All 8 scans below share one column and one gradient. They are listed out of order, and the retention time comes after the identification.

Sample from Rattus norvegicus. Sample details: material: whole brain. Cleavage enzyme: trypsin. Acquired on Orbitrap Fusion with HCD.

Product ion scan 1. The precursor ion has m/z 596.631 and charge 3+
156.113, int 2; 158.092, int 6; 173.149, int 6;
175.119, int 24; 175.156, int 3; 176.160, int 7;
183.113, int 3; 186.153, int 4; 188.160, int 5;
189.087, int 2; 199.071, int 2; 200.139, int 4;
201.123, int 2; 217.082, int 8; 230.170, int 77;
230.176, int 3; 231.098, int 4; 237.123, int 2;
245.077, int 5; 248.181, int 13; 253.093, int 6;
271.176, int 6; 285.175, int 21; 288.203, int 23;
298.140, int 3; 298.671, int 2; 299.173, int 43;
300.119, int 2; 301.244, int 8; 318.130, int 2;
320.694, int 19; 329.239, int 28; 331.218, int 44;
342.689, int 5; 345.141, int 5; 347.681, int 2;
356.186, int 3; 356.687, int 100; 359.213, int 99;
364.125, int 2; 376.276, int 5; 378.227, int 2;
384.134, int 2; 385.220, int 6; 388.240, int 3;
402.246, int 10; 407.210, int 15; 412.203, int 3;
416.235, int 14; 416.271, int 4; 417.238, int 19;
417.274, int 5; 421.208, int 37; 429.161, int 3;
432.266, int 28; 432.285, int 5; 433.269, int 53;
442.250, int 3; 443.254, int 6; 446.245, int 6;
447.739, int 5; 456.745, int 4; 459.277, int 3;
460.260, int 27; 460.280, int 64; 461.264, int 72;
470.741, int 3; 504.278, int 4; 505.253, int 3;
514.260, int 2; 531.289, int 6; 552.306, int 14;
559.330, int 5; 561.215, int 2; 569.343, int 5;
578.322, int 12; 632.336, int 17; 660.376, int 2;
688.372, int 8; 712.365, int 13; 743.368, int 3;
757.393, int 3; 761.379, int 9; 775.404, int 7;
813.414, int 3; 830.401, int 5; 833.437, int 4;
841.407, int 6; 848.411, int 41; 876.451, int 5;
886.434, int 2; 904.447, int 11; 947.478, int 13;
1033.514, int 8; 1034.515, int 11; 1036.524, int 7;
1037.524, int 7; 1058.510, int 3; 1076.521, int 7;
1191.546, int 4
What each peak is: 158.092 [y1-NH3] | 175.119 [y1] | 230.170 [intact tag] | 271.176 [y2-NH3] | 288.203 [y2] | 299.173 [b3++] | 300.119 [int. SET-H2O] | 301.244 [a1] | 318.130 [int. SET] | 329.239 [b1] | 345.141 [int. TEN] | 347.681 [b4-H2O++] | 356.687 [b4++] | 384.134 [int. MHD] | 385.220 [y3-NH3] | 402.246 [y3] | 412.203 [b5-H2O++] | 421.208 [b5++] | 432.285 [a2] | 460.280 [b2] | 470.741 [b6++] | 505.253 [b7-H2O++] | 514.260 [b7++] | 531.289 [y4] | 569.343 [a3] | 632.336 [y5] | 712.365 [b4] | 743.368 [y6-H2O] | 761.379 [y6] | 813.414 [a5] | 830.401 [y7-H2O] | 841.407 [b5] | 848.411 [y7] | 947.478 [y8] | 1058.510 [y9-H2O] | 1076.521 [y9] | 1191.546 [y10]
Peptide call: (tmt)-VMHDEVSETENIR
Confidence: very strong
Could also be: -
Retention time: 23.7 min

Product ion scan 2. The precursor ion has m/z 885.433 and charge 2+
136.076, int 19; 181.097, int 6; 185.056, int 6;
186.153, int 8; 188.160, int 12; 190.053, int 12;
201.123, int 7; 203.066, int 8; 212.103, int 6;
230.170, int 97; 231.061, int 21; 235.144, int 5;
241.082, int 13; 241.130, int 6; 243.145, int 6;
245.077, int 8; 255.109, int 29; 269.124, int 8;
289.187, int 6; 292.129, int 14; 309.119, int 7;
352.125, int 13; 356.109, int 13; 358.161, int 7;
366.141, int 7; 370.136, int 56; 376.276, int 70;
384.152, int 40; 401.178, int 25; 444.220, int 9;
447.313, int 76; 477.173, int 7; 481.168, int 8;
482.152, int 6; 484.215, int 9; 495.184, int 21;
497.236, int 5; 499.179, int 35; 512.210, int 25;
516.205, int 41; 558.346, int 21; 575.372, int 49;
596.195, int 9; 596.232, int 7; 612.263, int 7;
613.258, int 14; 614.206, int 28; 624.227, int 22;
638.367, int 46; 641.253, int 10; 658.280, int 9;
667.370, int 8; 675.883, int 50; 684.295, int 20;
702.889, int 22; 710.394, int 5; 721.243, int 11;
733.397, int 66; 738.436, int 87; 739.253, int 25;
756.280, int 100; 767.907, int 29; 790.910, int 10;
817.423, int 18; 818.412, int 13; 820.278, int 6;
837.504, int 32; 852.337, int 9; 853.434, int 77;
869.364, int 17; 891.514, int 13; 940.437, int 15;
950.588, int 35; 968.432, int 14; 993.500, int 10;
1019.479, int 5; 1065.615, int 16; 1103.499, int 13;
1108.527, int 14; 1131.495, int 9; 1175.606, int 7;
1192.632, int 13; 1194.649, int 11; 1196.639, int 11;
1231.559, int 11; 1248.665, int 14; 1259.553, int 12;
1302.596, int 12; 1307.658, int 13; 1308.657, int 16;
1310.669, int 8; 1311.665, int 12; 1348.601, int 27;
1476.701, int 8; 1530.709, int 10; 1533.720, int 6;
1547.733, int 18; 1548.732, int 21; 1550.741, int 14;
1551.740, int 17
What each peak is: 136.076 [immonium Y] | 190.053 [b1] | 230.170 [intact tag] | 241.082 [b2-CH4SO] | 356.109 [b3-CH4SO] | 358.161 [int. EDL] | 376.276 [y1] | 401.178 [int. DRE] | 447.313 [y2] | 512.210 [b4-CH4SO] | 516.205 [int. DDRE] | 558.346 [y3-NH3] | 575.372 [y3] | 641.253 [b5-CH4SO] | 667.370 [y9-NH3++] | 675.883 [y9++] | 733.397 [y10++] | 738.436 [y4] | 756.280 [b6-CH4SO] | 790.910 [y11++] | 820.278 [b6] | 837.504 [y5] | 853.434 [p-CH4SO++] | 869.364 [b7-CH4SO] | 950.588 [y6] | 968.432 [b8-CH4SO] | 1065.615 [y7] | 1131.495 [b9-CH4SO] | 1194.649 [y8] | 1259.553 [b10-CH4SO]
Peptide call: (ac)-M(ox)DDREDLVYQAK(tmt)
Confidence: very strong
Could also be: -
Retention time: 28.0 min

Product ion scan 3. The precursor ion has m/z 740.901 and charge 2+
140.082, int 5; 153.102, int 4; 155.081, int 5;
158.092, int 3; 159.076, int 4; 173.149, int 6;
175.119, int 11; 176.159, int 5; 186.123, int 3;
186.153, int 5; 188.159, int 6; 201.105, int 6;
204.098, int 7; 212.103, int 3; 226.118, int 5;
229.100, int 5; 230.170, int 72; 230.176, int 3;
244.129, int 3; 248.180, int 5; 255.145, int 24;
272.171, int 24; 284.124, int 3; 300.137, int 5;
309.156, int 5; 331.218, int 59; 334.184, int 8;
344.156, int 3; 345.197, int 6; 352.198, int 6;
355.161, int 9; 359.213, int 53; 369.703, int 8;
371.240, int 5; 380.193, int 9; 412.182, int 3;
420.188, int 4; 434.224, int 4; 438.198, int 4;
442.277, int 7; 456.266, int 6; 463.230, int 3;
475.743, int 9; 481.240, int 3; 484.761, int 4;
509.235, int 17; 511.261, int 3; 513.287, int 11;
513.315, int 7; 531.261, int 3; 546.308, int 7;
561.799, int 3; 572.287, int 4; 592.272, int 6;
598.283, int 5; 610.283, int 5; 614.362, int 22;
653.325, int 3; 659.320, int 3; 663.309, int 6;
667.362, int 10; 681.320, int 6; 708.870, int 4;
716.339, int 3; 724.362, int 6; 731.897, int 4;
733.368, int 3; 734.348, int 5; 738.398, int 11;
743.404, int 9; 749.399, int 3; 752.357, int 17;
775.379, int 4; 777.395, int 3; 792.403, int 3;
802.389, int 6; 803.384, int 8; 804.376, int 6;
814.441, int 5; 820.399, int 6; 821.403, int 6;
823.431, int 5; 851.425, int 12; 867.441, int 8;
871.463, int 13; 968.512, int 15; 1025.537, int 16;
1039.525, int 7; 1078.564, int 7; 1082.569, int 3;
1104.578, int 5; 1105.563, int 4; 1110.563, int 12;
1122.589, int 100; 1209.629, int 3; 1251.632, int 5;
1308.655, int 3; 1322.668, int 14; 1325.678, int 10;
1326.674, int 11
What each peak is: 155.081 [int. PG] | 158.092 [y1-NH3] | 175.119 [y1] | 212.103 [int. GPG] | 226.118 [int. PGA] | 230.170 [intact tag] | 244.129 [int. TAA] | 255.145 [y2-NH3] | 272.171 [y2] | 309.156 [int. PGPG] | 331.218 [a1] | 355.161 [int. PGAE] | 359.213 [b1] | 371.240 [y3] | 380.193 [int. PGPGA] | 442.277 [y4] | 456.266 [b2] | 484.761 [y10++] | 509.235 [int. PGPGAE] | 513.287 [b3] | 513.315 [y5] | 561.799 [y12++] | 614.362 [y6] | 667.362 [b5] | 731.897 [p-H2O++] | 738.398 [b6] | 743.404 [y7] | 814.441 [y8] | 867.441 [b7] | 871.463 [y9] | 968.512 [y10] | 1025.537 [y11] | 1039.525 [b9] | 1082.569 [a10] | 1104.578 [y12-H2O] | 1105.563 [y12-NH3] | 1110.563 [b10] | 1122.589 [y12] | 1209.629 [b11]
Peptide call: (tmt)-EPGPGAETAAVPR
Confidence: very strong
Could also be: -
Retention time: 19.5 min

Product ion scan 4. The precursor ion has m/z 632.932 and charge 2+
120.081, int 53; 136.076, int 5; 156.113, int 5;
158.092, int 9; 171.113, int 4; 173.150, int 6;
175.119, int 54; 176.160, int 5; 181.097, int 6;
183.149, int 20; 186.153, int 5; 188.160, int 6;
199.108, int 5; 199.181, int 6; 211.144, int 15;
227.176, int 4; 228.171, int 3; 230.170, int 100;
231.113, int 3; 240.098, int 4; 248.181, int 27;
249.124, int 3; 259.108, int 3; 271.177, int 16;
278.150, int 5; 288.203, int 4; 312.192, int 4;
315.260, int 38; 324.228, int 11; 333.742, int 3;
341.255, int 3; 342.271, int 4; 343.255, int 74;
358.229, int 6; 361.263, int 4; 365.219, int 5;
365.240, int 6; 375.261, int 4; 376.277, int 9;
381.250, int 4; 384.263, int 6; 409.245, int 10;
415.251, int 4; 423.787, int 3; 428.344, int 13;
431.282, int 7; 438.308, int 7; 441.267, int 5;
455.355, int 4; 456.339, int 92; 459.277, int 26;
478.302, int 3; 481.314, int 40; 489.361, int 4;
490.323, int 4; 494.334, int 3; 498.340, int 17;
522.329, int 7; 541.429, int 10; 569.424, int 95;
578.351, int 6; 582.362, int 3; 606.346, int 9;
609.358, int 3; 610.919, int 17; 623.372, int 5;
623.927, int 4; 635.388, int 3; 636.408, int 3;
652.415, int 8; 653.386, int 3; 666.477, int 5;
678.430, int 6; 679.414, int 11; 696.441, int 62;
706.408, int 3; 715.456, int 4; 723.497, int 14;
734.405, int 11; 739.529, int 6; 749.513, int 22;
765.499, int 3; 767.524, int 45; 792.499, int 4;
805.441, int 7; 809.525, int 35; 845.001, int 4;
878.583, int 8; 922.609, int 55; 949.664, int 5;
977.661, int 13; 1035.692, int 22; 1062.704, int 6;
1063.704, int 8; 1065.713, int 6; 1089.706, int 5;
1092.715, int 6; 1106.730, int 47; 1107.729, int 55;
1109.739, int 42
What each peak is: 158.092 [y1-NH3] | 171.113 [int. PT-CO] | 175.119 [y1] | 181.097 [int. PT-H2O] | 183.149 [int. LP-CO] | 199.108 [int. PT] | 199.181 [int. LL-CO] | 211.144 [int. LP] | 227.176 [int. LL] | 230.170 [intact tag] | 271.177 [y2-NH3] | 288.203 [y2] | 312.192 [int. LPT] | 315.260 [a1] | 324.228 [int. LLP] | 343.255 [b1] | 384.263 [y3-NH3] | 409.245 [int. LPTP] | 428.344 [a2] | 456.339 [b2] | 481.314 [y4-NH3] | 498.340 [y4] | 522.329 [int. PTPLL] | 541.429 [a3] | 569.424 [b3] | 582.362 [y5-NH3] | 623.927 [p-H2O++] | 666.477 [b4] | 678.430 [y6-H2O] | 679.414 [y6-NH3] | 696.441 [y6] | 739.529 [a5] | 749.513 [b5-H2O] | 767.524 [b5] | 792.499 [y7-NH3] | 809.525 [y7] | 922.609 [y8] | 949.664 [a7] | 977.661 [b7]
Peptide call: (tmt)-LLLPTPLLR
Confidence: very strong
Could also be: -
Retention time: 53.4 min

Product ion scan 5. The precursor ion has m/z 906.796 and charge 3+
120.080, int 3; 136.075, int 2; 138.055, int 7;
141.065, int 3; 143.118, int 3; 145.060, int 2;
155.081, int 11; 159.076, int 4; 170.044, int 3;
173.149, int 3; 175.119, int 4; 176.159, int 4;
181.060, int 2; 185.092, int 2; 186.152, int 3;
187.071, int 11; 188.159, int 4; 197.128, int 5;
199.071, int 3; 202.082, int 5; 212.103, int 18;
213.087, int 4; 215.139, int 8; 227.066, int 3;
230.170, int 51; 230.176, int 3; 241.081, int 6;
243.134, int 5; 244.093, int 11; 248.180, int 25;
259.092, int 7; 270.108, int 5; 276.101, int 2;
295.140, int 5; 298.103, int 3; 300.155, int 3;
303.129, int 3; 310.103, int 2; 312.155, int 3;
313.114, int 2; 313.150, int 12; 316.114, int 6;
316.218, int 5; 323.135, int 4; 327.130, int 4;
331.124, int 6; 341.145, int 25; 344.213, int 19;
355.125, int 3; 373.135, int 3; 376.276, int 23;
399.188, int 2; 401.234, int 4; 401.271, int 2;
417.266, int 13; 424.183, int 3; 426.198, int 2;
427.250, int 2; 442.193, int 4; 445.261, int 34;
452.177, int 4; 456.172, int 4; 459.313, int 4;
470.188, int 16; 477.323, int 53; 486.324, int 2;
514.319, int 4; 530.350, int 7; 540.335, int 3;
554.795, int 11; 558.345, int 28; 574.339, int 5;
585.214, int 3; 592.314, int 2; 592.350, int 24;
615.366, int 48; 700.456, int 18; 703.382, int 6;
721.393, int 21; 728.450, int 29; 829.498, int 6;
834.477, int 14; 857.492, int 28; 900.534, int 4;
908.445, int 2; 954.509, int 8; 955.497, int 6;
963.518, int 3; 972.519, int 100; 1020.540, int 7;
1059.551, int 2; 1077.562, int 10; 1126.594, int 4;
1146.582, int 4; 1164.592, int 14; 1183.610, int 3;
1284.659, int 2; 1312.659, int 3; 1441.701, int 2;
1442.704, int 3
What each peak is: 145.060 [int. SG] | 155.081 [int. PG] | 159.076 [int. GE-CO] | 185.092 [int. DP-CO] | 187.071 [int. GE] | 197.128 [int. TL-H2O] | 202.082 [int. SGG] | 212.103 [int. PGG] | 213.087 [int. DP] | 215.139 [int. TL] | 230.170 [intact tag] | 241.081 [int. EE-H2O] | 243.134 [int. LE] | 244.093 [int. GGE] | 259.092 [int. EE] | 270.108 [int. DPG] | 298.103 [int. GEE-H2O] | 300.155 [int. GLE] | 316.114 [int. GEE] | 316.218 [a1] | 327.130 [int. DPGG] | 331.124 [int. SGGE] | 341.145 [int. PGGE] | 344.213 [b1] | 373.135 [int. GGEE] | 376.276 [y1] | 417.266 [a2] | 427.250 [b2-H2O] | 445.261 [b2] | 459.313 [y2-H2O] | 470.188 [int. PGGEE] | 477.323 [y2] | 530.350 [a3] | 540.335 [b3-H2O] | 558.345 [b3] | 574.339 [y3-H2O] | 592.350 [y3] | 615.366 [b4] | 700.456 [a5] | 703.382 [y4-H2O] | 721.393 [y4] | 728.450 [b5] | 829.498 [a6] | 834.477 [y5] | 857.492 [b6] | 954.509 [b7-H2O] | 955.497 [b7-NH3] | 963.518 [y6] | 972.519 [b7] | 1020.540 [y7] | 1059.551 [y8-H2O] | 1077.562 [y8] | 1126.594 [b9] | 1146.582 [y9-H2O] | 1164.592 [y9] | 1183.610 [b10] | 1284.659 [a11] | 1312.659 [b11] | 1441.701 [b12] | 1442.704 [b12 M+1]
Peptide call: (tmt)-NTLGLEDPGGEEISGGELEDTK(tmt)
Confidence: very strong
Could also be: -
Retention time: 42.4 min

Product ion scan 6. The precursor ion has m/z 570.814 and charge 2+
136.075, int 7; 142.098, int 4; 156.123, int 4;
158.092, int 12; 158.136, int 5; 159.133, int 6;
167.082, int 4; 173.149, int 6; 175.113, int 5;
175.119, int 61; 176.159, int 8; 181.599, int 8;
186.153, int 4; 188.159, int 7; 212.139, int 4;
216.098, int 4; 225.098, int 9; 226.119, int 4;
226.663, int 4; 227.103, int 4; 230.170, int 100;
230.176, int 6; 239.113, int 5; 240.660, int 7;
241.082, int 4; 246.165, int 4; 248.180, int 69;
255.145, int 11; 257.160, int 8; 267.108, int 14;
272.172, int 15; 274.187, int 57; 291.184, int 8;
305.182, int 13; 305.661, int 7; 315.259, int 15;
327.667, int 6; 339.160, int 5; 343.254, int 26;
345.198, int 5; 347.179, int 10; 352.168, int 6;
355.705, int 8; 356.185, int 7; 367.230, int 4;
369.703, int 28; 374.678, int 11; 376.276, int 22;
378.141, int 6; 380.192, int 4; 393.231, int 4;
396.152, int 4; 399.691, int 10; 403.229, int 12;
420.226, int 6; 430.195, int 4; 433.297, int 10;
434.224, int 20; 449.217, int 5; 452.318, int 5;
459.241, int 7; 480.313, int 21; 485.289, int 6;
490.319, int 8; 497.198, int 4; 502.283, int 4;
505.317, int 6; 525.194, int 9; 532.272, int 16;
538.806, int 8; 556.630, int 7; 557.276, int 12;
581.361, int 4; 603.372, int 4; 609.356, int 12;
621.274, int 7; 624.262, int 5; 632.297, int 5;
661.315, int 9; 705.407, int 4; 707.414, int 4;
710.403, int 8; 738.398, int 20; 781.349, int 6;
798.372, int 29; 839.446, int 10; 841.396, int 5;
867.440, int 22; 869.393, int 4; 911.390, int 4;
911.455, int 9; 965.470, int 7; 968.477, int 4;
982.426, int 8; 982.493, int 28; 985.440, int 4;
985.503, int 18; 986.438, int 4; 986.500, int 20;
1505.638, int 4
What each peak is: 158.092 [y1-NH3] | 175.119 [y1] | 230.170 [intact tag] | 257.160 [y2-NH3] | 274.187 [y2] | 315.259 [a1] | 343.254 [b1] | 369.703 [b4++] | 378.141 [int. HEE-H2O] | 396.152 [int. HEE] | 399.691 [y6++] | 403.229 [y3] | 434.224 [b5++] | 452.318 [a2] | 480.313 [b2] | 525.194 [int. HEEE] | 532.272 [y4] | 581.361 [a3] | 609.356 [b3] | 661.315 [y5] | 710.403 [a4] | 738.398 [b4] | 781.349 [y6-NH3] | 798.372 [y6] | 839.446 [a5] | 867.440 [b5]
Peptide call: (tmt)-IHEEEVR
Confidence: very strong
Could also be: -
Retention time: 11.9 min

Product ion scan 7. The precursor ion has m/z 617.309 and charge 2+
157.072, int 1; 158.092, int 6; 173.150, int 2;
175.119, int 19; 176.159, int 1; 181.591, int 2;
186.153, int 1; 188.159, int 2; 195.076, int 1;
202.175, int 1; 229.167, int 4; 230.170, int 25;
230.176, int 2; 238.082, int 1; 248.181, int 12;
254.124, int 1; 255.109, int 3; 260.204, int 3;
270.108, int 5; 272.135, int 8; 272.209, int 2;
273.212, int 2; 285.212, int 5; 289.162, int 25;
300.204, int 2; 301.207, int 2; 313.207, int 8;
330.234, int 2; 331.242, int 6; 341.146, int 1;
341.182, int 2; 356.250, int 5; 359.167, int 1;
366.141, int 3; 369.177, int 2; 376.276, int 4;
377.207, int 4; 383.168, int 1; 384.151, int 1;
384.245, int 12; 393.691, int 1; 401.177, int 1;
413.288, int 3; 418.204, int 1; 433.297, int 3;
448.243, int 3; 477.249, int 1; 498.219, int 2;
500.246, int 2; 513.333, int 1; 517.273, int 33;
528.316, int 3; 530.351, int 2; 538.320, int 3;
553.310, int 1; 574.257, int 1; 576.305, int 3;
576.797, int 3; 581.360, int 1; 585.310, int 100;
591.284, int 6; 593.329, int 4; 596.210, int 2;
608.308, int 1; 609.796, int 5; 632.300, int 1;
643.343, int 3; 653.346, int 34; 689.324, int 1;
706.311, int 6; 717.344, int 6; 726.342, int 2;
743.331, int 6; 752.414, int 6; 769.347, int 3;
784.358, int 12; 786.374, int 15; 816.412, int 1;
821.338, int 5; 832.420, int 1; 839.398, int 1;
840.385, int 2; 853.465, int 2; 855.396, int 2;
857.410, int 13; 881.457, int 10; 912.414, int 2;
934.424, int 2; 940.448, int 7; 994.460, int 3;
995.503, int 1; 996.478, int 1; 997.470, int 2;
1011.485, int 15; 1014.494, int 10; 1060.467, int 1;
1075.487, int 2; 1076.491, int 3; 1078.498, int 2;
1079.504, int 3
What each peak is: 158.092 [y1-NH3] | 175.119 [y1] | 230.170 [intact tag] | 270.108 [int. PGD] | 272.135 [y2-NH3] | 289.162 [y2] | 341.146 [int. APGD] | 369.177 [int. PGDV] | 377.207 [b1] | 384.245 [b2-CH4SO] | 393.691 [y7++] | 401.177 [y3-NH3] | 418.204 [y3] | 448.243 [b2] | 498.219 [int. PGDVE] | 500.246 [y4-NH3] | 517.273 [y4] | 538.320 [b4-CH4SO] | 585.310 [p-CH4SO++] | 608.308 [p-H2O++] | 632.300 [y5] | 653.346 [b5-CH4SO] | 689.324 [y6] | 717.344 [b5] | 752.414 [b6-CH4SO] | 769.347 [y7-NH3] | 786.374 [y7] | 816.412 [b6] | 839.398 [y8-H2O] | 840.385 [y8-NH3] | 857.410 [y8] | 881.457 [b7-CH4SO] | 995.503 [b8-CH4SO]
Peptide call: (tmt)-M(ox)APGDVENR
Confidence: very strong
Could also be: -
Retention time: 11.9 min

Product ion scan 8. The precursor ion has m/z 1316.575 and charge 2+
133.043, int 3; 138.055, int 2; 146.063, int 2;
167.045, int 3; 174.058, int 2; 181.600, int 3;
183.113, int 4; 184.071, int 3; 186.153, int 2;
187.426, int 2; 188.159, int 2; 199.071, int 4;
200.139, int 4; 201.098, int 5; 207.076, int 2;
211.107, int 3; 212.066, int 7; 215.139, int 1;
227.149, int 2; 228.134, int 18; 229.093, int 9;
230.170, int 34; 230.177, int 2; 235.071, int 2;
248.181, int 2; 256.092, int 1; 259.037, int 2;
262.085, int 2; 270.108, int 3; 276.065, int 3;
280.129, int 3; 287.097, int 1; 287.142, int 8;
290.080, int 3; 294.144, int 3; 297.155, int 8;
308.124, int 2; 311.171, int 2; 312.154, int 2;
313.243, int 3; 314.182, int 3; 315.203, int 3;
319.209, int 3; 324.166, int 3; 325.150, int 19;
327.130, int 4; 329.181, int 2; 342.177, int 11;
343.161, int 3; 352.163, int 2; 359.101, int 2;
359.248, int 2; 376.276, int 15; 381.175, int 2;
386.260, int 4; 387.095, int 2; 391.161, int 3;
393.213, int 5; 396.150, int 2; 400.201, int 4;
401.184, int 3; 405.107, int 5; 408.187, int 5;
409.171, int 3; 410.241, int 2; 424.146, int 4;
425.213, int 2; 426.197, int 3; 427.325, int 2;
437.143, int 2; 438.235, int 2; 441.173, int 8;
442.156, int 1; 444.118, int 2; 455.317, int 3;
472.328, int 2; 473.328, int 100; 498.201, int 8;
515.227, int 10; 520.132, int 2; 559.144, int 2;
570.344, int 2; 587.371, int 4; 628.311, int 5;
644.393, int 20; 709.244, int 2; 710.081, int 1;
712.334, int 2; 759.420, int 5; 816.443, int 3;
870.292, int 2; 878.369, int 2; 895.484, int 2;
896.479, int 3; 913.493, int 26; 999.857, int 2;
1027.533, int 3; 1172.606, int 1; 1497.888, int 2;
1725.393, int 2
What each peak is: 133.043 [immonium C(cam)] | 146.063 [a1] | 174.058 [b1] | 200.139 [int. LN-CO] | 201.098 [int. NN-CO] | 215.139 [int. LT] | 228.134 [int. LN] | 229.093 [int. NN] | 230.170 [intact tag] | 262.085 [int. C(cam)E-CO] | 270.108 [int. PGD] | 276.065 [int. DC(cam)] | 287.097 [int. DGN] | 287.142 [b2] | 290.080 [int. C(cam)E] | 311.171 [int. NLT-H2O] | 327.130 [int. PGDG] | 329.181 [int. NLT] | 342.177 [int. LNN] | 359.248 [y1-NH3] | 376.276 [y1] | 387.095 [int. DC(cam)E-H2O] | 401.184 [b3] | 405.107 [int. DC(cam)E] | 441.173 [int. PGDGN] | 455.317 [y2-H2O] | 473.328 [y2] | 498.201 [b4-NH3] | 515.227 [b4] | 520.132 [int. DC(cam)ED] | 570.344 [y3-NH3] | 587.371 [y3] | 628.311 [b5] | 644.393 [y4] | 712.334 [b6-NH3] | 759.420 [y5] | 816.443 [y6] | 895.484 [y7-H2O] | 913.493 [y7] | 1027.533 [y8]
Peptide call: (ac)-MLNNLTDC(cam)EDGDGGANPGDGNPK(tmt)
Confidence: very strong
Could also be: -
Retention time: 42.6 min